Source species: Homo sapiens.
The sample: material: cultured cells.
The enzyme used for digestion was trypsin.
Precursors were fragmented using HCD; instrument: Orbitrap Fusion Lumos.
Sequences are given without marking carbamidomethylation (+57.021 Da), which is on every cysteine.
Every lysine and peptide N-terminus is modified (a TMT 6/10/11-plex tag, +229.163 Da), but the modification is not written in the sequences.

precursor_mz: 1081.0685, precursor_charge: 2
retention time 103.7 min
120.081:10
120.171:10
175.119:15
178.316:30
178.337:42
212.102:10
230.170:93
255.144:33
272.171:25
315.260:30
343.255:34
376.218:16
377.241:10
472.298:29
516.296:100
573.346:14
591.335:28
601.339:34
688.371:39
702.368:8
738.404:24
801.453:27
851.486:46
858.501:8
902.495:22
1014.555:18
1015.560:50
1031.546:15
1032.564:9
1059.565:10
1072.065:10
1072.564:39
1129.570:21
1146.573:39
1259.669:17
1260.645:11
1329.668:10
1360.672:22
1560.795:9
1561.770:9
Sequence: IEESITEDLSLADLMPR (confidence 99%)
PTMs: only the fixed ones
Chemical formula: C90[13C]4H158N21[15N]O33S
Theoretical neutral mass: 2160.1187 Da
Explained intensity: 69%
Bond coverage: 13 of 16
Observed mass: 2160.122 Da
Residues whose order the peaks leave open: S10-L11, A12-D13, L14-M15
Assignments:
120.081:10 [unknown]
120.171:10 [unknown]
175.119:15 [y1]
178.316:30 [unknown]
178.337:42 [unknown]
212.102:10 [unknown]
230.170:93 [intact tag]
255.144:33 [y2-NH3]
272.171:25 [y2]
315.260:30 [a1]
343.255:34 [b1]
376.218:16 [unknown]
377.241:10 [unknown]
472.298:29 [b2]
516.296:100 [y4]
573.346:14 [a3]
591.335:28 [unknown]
601.339:34 [b3]
688.371:39 [b4]
702.368:8 [y6]
738.404:24 [unknown]
801.453:27 [b5]
851.486:46 [unknown]
858.501:8 [unknown]
902.495:22 [b6]
1014.555:18 [unknown]
1015.560:50 [y9]
1031.546:15 [b7]
1032.564:9 [unknown]
1059.565:10 [unknown]
1072.065:10 [prec-H2O(2+)]
1072.564:39 [prec-NH3(2+)]
1129.570:21 [unknown]
1146.573:39 [b8]
1259.669:17 [b9]
1260.645:11 [unknown]
1329.668:10 [unknown]
1360.672:22 [y12]
1560.795:9 [y14]
1561.770:9 [unknown]